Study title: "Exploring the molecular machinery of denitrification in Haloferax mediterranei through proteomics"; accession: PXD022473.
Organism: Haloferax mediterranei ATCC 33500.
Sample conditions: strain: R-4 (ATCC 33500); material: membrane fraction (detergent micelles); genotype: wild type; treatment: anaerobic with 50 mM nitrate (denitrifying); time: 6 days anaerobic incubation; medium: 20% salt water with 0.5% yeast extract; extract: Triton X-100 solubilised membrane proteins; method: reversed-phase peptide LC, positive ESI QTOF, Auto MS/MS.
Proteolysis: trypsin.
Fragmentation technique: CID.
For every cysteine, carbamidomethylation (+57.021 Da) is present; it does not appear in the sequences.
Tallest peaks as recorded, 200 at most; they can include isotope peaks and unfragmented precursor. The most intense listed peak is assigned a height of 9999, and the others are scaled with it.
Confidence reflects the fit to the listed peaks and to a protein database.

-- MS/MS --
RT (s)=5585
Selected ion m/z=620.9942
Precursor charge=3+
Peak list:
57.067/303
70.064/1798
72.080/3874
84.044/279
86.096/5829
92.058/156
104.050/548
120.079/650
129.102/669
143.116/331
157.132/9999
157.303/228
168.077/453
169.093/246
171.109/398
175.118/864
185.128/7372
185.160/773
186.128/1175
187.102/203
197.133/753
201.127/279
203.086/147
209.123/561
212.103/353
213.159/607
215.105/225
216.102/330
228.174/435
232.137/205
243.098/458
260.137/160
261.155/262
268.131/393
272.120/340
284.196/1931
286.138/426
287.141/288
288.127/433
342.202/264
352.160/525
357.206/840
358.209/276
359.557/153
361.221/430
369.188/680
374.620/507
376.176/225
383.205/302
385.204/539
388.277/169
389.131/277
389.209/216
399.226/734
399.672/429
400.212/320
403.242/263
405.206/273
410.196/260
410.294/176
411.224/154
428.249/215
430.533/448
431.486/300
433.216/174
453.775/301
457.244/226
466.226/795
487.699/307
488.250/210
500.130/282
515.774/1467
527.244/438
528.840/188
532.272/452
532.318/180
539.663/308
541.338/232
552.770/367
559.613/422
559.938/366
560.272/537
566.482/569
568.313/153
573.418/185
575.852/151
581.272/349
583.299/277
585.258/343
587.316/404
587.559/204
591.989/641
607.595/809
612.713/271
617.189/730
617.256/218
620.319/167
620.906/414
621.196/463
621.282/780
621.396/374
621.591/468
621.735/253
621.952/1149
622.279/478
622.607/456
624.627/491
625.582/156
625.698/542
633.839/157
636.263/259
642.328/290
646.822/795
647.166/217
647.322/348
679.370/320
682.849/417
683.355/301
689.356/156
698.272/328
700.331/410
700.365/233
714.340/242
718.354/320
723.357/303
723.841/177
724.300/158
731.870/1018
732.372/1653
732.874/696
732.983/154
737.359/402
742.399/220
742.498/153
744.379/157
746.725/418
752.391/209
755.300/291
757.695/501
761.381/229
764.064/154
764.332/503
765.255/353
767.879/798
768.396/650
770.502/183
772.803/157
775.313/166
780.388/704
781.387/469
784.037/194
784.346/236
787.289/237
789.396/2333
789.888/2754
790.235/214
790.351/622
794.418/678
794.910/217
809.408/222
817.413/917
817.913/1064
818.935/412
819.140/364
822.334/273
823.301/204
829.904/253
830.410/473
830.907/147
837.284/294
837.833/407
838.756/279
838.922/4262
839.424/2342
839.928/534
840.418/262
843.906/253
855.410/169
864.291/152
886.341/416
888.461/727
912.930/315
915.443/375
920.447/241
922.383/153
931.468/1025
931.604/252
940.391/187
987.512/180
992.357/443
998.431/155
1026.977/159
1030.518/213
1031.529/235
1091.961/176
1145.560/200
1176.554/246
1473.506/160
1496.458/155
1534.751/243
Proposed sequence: ALVDGLFDVHDYLK[+43.0058]GR 60%
Peaks accounted for: 157.132 (a2), 185.128 (b2), 86.096 (imm. L/I), 838.922 (y14(2+)), 72.080 (imm. V), 839.424 (y14(2+) iso1), 789.396 (y13(2+)), 284.196 (b3), 732.372 (y12(2+) iso1), 515.774 (y8(2+)), 931.468 (y7), 731.870 (y12(2+)), 175.118 (y1), 646.822 (y10(2+)), 399.226 (b4), 780.388 (y13-18(2+)), 732.874 (y12(2+) iso2), 794.418 (y6), 120.079 (imm. F), 213.159 (int LV), 839.928 (y14(2+) iso2), 352.160 (int DVH), 830.410 (y14-17(2+)), 286.138 (int DGL), 559.613 (y14(3+)), 647.322 (y10(2+) iso1), 723.357 (y12-17(2+)), 403.242 (y3), 829.904 (y14-18(2+)), 232.137 (y2), 1145.560 (y9), 830.907 (y14-17(2+) iso1)